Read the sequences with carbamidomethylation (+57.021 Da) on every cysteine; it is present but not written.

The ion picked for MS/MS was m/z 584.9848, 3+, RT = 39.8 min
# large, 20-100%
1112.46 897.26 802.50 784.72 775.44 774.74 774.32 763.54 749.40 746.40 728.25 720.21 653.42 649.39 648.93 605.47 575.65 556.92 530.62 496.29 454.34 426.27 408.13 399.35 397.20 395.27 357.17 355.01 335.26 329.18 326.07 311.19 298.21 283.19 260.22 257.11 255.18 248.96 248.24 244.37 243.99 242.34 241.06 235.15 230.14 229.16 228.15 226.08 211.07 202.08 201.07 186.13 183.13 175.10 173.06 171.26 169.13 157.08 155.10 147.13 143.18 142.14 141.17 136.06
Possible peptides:
  GAVTQPSPLKPVGGESTK (90%)
Theoretical neutral mass: 1751.9418 Da
Error: -5.2 ppm
Cleavages seen: 9 of 17
Order not shown by the fragments: G1-V3, P6-S7, P8-L9, P11-E15
Fragment annotation: 147.13 y1; 248.24 y2; 335.26 y3; 774.32 y8; 1112.46 y11; 556.92 y11++; 648.93 y13++; 763.54 y15++; 228.15 b3; 329.18 b4; 426.27 b9++

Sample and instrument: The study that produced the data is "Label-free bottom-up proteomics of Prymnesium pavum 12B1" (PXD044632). Sample species: Prymnesium parvum. The protease here was trypsin. The measurements used Orbitrap Fusion as the mass spectrometer and HCD for fragmentation. Expect fragment mass errors of up to 0.5 m/z.